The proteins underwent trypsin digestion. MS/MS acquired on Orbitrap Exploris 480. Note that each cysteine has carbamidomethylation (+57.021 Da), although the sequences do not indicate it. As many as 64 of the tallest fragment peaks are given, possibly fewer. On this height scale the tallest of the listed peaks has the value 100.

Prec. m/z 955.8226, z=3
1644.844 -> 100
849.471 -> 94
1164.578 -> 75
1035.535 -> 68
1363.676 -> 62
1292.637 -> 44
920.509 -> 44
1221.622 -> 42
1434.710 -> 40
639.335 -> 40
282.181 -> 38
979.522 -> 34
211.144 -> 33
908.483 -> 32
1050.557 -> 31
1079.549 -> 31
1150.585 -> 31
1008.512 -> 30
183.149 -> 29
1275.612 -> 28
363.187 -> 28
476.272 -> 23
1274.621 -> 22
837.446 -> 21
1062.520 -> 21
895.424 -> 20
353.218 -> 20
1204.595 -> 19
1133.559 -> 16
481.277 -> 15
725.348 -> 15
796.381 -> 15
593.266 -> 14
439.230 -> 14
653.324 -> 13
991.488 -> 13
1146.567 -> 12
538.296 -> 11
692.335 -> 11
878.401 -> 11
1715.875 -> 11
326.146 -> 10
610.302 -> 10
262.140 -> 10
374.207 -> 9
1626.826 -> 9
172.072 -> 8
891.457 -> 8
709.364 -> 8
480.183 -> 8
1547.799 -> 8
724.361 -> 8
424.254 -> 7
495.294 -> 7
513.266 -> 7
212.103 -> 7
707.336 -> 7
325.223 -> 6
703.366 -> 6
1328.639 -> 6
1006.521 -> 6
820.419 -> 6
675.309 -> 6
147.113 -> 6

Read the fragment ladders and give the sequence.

Precursor record: m/z 955.8226 | charge 3+ | neutral mass 2864.446 Da.

Beginning at water plus a proton (19.018), read the y ions from the C-terminus:
y1 147.113: +128.095 = K
y2 262.140: +115.027 = D
y3 363.187: +101.047 = T
y4 476.272: +113.085 = L/I
y5 639.335: +163.063 = Y
y7 849.471: +210.136 = tentatively L/I + P, order unknown
y8 920.509: +71.038 = A
y9 1035.535: +115.026 = D
y10 1164.578: +129.043 = E
y11 1292.637: +128.059 = Q
y12 1363.676: +71.039 = A
y13 1434.710: +71.034 = A
y14 1547.799: +113.089 = L/I
y15 1644.844: +97.045 = P
y16 1715.875: +71.031 = A
Step from the last y ion to MH+: 1149.58 = a stretch that the mass alone does not identify

b series, read from the N-terminus, beginning at a proton (1.007):
b2 172.072: +171.065 = tentatively G + N, order unknown
b ion 709.364: +537.292 = a stretch that the mass alone does not identify
b ion 895.424: +186.060 = tentatively W, or A + D, or E + G, order unknown
b ion 1008.512: +113.088 = L/I
b ion 1079.549: +71.037 = A
b ion 1150.585: +71.036 = A
b ion 1221.622: +71.037 = A

Result: <171.065><537.292><186.060>LAAAPLAAQEDA<210.136>YLTDK, incomplete where a mass is shown. Any L could be I.

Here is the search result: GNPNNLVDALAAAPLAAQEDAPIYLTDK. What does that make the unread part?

- GN: calculated 171.064, observed 171.065
- PNNLV: calculated 537.291, observed 537.292
- DA: calculated 186.064, observed 186.060
- PI: calculated 210.137, observed 210.136
Calculated mass 2864.456 Da; observed 2864.446 Da.

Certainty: confident
Fragment ions: 147.11 is y1+ | 172.07 is b2+ | 183.15 is int PL-CO | 211.14 is int PL | 212.10 is int NP | 262.14 is y2+ | 282.18 is int APL | 326.15 is int NPN | 353.22 is int AAPL | 363.19 is y3+ | 374.21 is int PIY | 439.23 is int PNNL | 476.27 is y4+ | 480.18 is b5-NH3+ | 481.28 is int PLAAQ | 538.30 is int PNNLV | 593.27 is b6-NH3+ | 639.34 is y5+ | 653.32 is int PNNLVD | 692.34 is b7-NH3+ | 703.37 is int PIYLTD | 709.36 is b7+ | 849.47 is y7+ | 878.40 is b9-NH3+ | 895.42 is b9+ | 920.51 is y8+ | 991.49 is b10-NH3+ | 1008.51 is b10+ | 1035.54 is y9+ | 1062.52 is b11-NH3+ | 1079.55 is b11+ | 1133.56 is b12-NH3+ | 1146.57 is y10-H2O+ | 1150.59 is b12+ | 1164.58 is y10+ | 1204.60 is b13-NH3+ | 1221.62 is b13+ | 1274.62 is y11-H2O+ | 1275.61 is y11-NH3+ | 1292.64 is y11+ | 1363.68 is y12+ | 1434.71 is y13+ | 1547.80 is y14+ | 1626.83 is y15-H2O+ | 1644.84 is y15+ | 1715.88 is y16+